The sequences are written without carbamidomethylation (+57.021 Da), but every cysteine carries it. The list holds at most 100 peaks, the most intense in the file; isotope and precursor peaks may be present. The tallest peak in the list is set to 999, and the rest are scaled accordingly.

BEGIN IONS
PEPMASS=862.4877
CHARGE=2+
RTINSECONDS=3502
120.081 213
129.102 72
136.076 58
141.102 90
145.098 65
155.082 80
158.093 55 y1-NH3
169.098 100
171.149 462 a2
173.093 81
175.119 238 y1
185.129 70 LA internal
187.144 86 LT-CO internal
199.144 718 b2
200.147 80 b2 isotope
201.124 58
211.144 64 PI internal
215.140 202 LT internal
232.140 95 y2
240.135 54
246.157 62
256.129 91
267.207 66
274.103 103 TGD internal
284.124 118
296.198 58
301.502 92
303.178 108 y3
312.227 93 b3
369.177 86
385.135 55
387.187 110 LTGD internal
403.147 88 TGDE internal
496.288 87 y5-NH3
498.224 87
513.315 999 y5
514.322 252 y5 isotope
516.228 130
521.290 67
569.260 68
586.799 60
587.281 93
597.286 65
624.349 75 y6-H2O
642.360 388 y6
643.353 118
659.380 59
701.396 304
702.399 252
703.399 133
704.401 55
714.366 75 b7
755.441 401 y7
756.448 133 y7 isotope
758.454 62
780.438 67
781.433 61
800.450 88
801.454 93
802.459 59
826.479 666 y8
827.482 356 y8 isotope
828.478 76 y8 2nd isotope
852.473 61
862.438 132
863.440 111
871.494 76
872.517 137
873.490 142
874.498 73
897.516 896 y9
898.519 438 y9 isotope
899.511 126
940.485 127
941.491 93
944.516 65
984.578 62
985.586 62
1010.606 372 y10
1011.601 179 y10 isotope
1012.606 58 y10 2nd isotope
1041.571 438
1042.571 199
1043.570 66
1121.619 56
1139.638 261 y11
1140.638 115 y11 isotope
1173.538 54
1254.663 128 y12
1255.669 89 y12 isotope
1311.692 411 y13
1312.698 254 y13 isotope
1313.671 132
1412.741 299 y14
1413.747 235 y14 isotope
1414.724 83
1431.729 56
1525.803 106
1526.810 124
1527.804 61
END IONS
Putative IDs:
1) VVLTGDELAALEPIAGR: 0.99
Modifications: none
Chemical formula: C76H130N20O25
Mass error: +5.4 ppm
Explained intensity: 62%
Measured neutral mass: 1722.961 Da

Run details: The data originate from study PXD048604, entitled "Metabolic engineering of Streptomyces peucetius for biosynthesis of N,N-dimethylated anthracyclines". Sample organism: Streptomyces peucetius subsp. caesius. Cleavage enzyme: trypsin. Data were collected with HCD fragmentation on Q Exactive HF.